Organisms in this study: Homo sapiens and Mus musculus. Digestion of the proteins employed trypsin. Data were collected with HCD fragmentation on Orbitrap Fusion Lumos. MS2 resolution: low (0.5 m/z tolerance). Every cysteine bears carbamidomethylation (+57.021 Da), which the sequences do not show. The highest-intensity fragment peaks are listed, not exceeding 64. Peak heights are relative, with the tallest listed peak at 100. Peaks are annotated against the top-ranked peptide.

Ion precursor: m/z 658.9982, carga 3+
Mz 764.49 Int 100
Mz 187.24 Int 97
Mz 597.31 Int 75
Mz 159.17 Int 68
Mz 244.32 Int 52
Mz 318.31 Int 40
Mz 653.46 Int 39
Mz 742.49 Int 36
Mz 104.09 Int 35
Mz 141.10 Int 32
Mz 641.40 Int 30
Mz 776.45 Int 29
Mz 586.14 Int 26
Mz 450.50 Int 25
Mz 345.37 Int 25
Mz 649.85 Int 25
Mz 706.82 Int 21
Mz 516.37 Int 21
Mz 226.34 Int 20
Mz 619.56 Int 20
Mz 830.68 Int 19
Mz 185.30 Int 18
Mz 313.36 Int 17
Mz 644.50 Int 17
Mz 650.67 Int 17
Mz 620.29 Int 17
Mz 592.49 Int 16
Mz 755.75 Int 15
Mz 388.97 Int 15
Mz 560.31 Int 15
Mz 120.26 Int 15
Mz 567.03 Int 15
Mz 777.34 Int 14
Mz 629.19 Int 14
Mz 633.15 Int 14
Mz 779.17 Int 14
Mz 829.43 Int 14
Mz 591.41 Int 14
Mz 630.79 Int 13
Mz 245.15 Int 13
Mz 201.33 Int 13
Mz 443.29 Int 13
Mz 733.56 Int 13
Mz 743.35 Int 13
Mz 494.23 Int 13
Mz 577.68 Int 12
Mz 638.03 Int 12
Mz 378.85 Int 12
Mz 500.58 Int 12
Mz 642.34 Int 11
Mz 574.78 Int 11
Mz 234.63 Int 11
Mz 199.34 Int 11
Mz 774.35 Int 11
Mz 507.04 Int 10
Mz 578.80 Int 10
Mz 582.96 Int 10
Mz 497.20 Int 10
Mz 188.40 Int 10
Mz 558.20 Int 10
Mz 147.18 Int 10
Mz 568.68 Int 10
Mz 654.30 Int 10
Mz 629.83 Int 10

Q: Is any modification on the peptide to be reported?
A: Yes. To be listed: carbamylation on K14.

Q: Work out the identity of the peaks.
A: b2 (187.24) | y15^3 (597.31) | a2 (159.17) | y2 (244.32) | b3 (318.31) | prec-H2O^3 (653.46) | Imm-M (104.09) | y6 (776.45) | y10^2 (586.14) | y3 (345.37) | y12^2 (706.82) | y4 (516.37) | y6^2 (388.97) | Imm-F (120.26) | y6 M+1 (777.34) | b9^2 (500.58) | y1 (147.18)

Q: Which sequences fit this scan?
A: GEMMDLQHGSLFLK[+43.0058]TPK - 90%

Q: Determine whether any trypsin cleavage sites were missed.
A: It has none.

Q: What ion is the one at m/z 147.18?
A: The signal at m/z 147.18 corresponds to y1, namely the last residue (K), charge 1+.

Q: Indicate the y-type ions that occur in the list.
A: y1, y2, y3, y4, y6, y10, y12 and y15.